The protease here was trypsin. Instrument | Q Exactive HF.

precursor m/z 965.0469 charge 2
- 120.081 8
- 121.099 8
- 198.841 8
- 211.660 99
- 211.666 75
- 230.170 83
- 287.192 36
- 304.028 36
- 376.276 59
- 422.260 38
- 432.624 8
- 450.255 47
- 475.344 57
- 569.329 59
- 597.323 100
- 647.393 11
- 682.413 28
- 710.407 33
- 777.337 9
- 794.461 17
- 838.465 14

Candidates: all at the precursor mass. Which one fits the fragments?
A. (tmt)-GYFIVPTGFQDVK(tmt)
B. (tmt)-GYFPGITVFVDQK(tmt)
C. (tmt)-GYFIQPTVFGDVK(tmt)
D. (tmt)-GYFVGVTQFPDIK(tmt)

(C)
Looking at matched b and y ions, we get 6 for A, 4 for B, 9 for C and 4 for D.

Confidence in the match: firm
Fragment annotation: 120.081: imm(F), 230.170: whole tag, 287.192: b1, 376.276: y1, 422.260: a2, 450.255: b2, 475.344: y2, 569.329: a3, 597.323: b3, 647.393: y4, 682.413: a4, 710.407: b4, 794.461: y5, 838.465: b5